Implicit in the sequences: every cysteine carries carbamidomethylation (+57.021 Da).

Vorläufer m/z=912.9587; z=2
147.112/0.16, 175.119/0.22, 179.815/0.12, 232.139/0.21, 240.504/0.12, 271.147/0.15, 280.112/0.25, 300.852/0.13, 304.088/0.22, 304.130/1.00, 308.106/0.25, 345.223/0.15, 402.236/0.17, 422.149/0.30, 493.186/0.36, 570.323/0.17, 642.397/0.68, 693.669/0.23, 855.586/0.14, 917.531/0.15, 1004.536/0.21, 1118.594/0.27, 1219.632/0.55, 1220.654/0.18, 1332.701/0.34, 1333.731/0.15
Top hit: CFNALTNSFQPSLLGR [high]
PTMs: only the fixed ones
Elemental formula: C80H125N23O24S
Calculated mass: 1823.8989 Da
Error: +2.2 ppm
Share of listed intensity explained: 57%
Bond coverage: 11 of 15
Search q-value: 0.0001
Taxon: Bos taurus
Neutral mass: 1823.903 Da
Identified fragments:
642.397	y6
1219.632	y11
493.186	b4
1332.701	y12
422.149	b3
1118.594	y10
280.112	a2
308.106	b2
175.119	y1
1004.536	y9
232.139	y2
345.223	y3
917.531	y8

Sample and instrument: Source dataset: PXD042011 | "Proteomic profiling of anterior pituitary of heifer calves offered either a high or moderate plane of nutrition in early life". Sample species: Bos taurus. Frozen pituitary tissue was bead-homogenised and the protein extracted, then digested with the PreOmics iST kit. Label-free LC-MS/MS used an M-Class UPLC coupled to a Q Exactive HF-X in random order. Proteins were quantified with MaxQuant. Recorded for this sample: material: anterior pituitary; treatment: high plane of nutrition; time: 21 weeks of age. Proteins were digested with trypsin. MS2 fragmentation method: HCD.